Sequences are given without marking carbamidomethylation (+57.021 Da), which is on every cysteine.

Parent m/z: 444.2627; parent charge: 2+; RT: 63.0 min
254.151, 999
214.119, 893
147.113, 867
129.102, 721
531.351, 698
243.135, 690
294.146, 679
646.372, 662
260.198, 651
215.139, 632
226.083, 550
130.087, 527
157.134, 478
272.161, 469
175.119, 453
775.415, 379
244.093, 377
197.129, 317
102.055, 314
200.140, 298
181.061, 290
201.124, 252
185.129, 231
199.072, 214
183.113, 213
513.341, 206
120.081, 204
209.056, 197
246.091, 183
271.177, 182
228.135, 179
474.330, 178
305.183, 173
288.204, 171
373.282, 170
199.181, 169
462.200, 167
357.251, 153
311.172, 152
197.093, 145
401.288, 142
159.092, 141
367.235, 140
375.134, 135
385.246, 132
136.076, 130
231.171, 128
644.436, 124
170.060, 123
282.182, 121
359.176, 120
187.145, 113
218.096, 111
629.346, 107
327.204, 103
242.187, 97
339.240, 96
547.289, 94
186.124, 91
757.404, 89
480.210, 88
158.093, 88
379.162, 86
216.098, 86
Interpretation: ENIGTLIK (near certain)
Modifications: none
Calculated mass: 886.5124 Da
Error: -1.7 ppm
Share of listed intensity explained: 39%
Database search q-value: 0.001
From protein: DUF4015 domain-containing protein (HMPREF0397_1175, D5RD90)
Protein positions: 52-59
Species: Fusobacterium nucleatum
Peaks accounted for:
254.151, 999 <int IGT-H2O>
214.119, 893 <unassigned>
147.113, 867 <y1>
129.102, 721 <y1-H2O>
531.351, 698 <y5>
243.135, 690 <unassigned>
294.146, 679 <unassigned>
646.372, 662 <unassigned>
260.198, 651 <y2>
215.139, 632 <unassigned>
226.083, 550 <b2-H2O>
130.087, 527 <y1-NH3>
157.134, 478 <unassigned>
272.161, 469 <int IGT>
175.119, 453 <unassigned>
775.415, 379 <unassigned>
244.093, 377 <b2>
197.129, 317 <unassigned>
102.055, 314 <a1>
200.140, 298 <unassigned>
181.061, 290 <unassigned>
201.124, 252 <unassigned>
185.129, 231 <unassigned>
199.072, 214 <unassigned>
183.113, 213 <unassigned>
513.341, 206 <y5-H2O>
120.081, 204 <unassigned>
209.056, 197 <unassigned>
246.091, 183 <unassigned>
271.177, 182 <unassigned>
228.135, 179 <unassigned>
474.330, 178 <y4>
305.183, 173 <unassigned>
288.204, 171 <unassigned>
373.282, 170 <y3>
199.181, 169 <unassigned>
462.200, 167 <unassigned>
357.251, 153 <unassigned>
311.172, 152 <unassigned>
197.093, 145 <unassigned>
401.288, 142 <unassigned>
159.092, 141 <unassigned>
367.235, 140 <unassigned>
375.134, 135 <unassigned>
385.246, 132 <int IGTL>
136.076, 130 <unassigned>
231.171, 128 <unassigned>
644.436, 124 <y6>
170.060, 123 <unassigned>
282.182, 121 <unassigned>
359.176, 120 <unassigned>
187.145, 113 <unassigned>
218.096, 111 <unassigned>
629.346, 107 <unassigned>
327.204, 103 <unassigned>
242.187, 97 <y2-H2O>
339.240, 96 <unassigned>
547.289, 94 <unassigned>
186.124, 91 <unassigned>
757.404, 89 <unassigned>
480.210, 88 <unassigned>
158.093, 88 <unassigned>
379.162, 86 <unassigned>
216.098, 86 <a2>

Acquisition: Species: Fusobacterium nucleatum subsp. nucleatum ATCC 23726. Conditions of this sample: strain: ATCC 23726; material: cells; genome: NZ_CP028109.1. The digesting enzyme was trypsin. The spectra come from Orbitrap Fusion, and fragmentation was by HCD.